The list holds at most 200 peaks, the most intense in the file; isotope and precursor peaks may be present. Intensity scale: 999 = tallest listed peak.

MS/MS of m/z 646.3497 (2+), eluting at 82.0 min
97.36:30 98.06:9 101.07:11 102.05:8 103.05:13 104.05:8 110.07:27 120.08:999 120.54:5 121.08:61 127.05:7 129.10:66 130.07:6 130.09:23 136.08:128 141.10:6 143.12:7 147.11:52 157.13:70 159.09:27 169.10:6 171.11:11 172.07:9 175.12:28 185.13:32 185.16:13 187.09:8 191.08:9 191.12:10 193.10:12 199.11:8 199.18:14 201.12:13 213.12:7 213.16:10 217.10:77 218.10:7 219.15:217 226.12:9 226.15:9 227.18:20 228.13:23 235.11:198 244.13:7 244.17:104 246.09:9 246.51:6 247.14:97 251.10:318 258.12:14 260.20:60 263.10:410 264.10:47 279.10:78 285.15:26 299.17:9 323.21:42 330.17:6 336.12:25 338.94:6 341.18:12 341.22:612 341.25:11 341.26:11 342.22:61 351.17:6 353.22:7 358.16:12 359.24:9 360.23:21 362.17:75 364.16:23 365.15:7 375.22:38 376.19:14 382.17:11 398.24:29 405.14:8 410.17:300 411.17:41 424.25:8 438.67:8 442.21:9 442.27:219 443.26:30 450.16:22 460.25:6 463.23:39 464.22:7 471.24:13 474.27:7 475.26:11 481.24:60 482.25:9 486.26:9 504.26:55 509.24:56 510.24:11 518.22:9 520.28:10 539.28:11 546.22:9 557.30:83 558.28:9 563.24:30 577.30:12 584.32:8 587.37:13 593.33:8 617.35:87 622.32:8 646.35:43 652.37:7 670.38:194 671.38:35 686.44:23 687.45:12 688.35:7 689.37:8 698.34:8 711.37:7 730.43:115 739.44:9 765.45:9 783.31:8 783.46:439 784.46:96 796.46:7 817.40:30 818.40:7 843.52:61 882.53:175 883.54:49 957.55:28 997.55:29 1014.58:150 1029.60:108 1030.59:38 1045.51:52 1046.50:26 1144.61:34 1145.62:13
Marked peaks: 120.08 -> imm(F), 341.22 -> y3, 783.46 -> y7, 263.10 -> b2, 410.17 -> b3, 442.27 -> y4, 219.15 -> internal FV-CO, 235.11 -> a2, 670.38 -> y6, 882.53 -> y8, 1029.60 -> y9, 244.17 -> y2, 247.14 -> internal FV, 784.46 -> y7 isotope, 557.30 -> y5, 362.17 -> internal DFV, 129.10 -> y1-H2O, 342.22 -> y3 isotope, 121.08 -> imm(F) isotope, 481.24 -> a4, 509.24 -> b4, 147.11 -> y1, 883.54 -> y8 isotope, 264.10 -> b2 isotope, 646.35 -> p^2+, 323.21 -> y3-H2O, 411.17 -> b3 isotope, 671.38 -> y6 isotope, 130.09 -> y1-NH3, 360.23 -> internal FVI, 227.18 -> internal II, 199.18 -> internal II-CO, 185.16 -> internal VI-CO, 510.24 -> b4 isotope, 382.17 -> a3, 171.11 -> internal TP-CO, 539.28 -> y5-H2O, 475.26 -> internal DFVI, 213.16 -> internal VI, 765.45 -> y7-H2O, 226.15 -> y2-H2O, 482.25 -> a4 isotope, 199.11 -> internal TP, 622.32 -> b5, 424.25 -> y4-H2O, 652.37 -> y6-H2O, 330.17 -> internal IDT
Likeliest peptide: FDFVIIDTPPK
P(correct): 0.99
Could also be: none in contention
Theoretical neutral mass: 1290.6860 Da
Error: -0.9 ppm
Bonds covered: 9 of 10
Protein match: Cobyrinic acid a,c-diamide synthase (Pden_1306, A1B1L7)
Order not shown by the fragments: F1-D2
Another precursor seems to contribute: DYGNLLLEDLK/2 at m/z 646.84, with 260.20 -> y2, 279.10 -> b2, 336.12 -> b3, 375.22 -> y3, 450.16 -> b4, 504.26 -> y4, 563.24 -> b5, 617.35 -> y5, 730.43 -> y6, 843.52 -> y7, 1014.58 -> y9

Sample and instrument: Sample organism: Paracoccus denitrificans SD1. Experimental condition: material: cells. The protease used was trypsin. Fragmentation by HCD; spectra measured on Orbitrap Exploris 480.